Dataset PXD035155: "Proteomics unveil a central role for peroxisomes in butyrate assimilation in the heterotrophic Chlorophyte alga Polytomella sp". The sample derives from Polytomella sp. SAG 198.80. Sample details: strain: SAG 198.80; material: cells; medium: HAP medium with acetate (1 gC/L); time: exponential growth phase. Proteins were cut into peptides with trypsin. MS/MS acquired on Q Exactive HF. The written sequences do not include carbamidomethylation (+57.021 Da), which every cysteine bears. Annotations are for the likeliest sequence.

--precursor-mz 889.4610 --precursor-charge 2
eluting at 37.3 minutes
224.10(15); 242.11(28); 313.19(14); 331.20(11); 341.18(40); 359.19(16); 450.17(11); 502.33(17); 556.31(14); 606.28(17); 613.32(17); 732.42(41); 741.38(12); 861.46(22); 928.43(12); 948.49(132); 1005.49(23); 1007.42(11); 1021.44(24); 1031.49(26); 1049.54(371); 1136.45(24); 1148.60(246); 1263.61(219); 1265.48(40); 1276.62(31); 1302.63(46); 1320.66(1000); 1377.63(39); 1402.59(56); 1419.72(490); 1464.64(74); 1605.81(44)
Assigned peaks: 502.33 y4 | 732.42 y6 | 861.46 y7 | 948.49 y8 | 1049.54 y9 | 1148.60 y10 | 1320.66 y12 | 1419.72 y13 | 359.19 b4 | 242.11 b3-H2O | 341.18 b4-H2O | 331.20 a4
Hits: {"ATSVVGDVTSETELTLR": "99%"}
Chemical formula: C74H128N20O30
Monoisotopic mass: 1776.9105 Da
Share of listed intensity explained: 76%
Protein: Alpha-glucan water dikinase-like N-terminal Ig-like domain-containing protein (PPAR00522_LOCUS11356, A0A7S0UXU7)
Observed mass: 1776.907 Da
Residues the ladder does not order: A1-V4, G6-D7, T12-E13, L14-R17